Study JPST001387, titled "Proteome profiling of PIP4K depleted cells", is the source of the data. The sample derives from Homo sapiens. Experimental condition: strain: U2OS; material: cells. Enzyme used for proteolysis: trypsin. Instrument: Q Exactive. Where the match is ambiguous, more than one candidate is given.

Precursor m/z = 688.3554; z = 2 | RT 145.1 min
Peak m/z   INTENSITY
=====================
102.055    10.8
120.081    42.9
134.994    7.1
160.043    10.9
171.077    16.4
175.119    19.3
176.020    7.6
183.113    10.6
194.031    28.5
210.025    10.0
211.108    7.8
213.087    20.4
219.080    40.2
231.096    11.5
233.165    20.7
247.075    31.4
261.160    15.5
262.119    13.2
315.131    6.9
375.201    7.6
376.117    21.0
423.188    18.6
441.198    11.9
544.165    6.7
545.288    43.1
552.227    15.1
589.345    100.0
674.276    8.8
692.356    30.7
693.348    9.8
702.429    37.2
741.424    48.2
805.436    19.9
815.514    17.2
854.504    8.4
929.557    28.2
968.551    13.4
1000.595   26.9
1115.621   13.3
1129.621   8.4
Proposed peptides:
1. DMEANLLPGFLR | high, 99%
Calculated mass: 1374.6966 Da
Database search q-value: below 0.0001
Neutral mass: 1374.696 Da
Order not shown by the fragments: D1-M2, P8-L11
Peak identities:
- 589.345: y_5
- 120.081: immonium F
- 219.080: a_2
- 702.429: y_6
- 247.075: b_2
- 929.557: y_8
- 1000.595: y_9
- 376.117: b_3
- 233.165: int(FL-CO)
- 175.119: y_1
- 815.514: y_7
- 261.160: int(FL)
- 102.055: immonium E
- 674.276: b_6
- 315.131: int(EAN)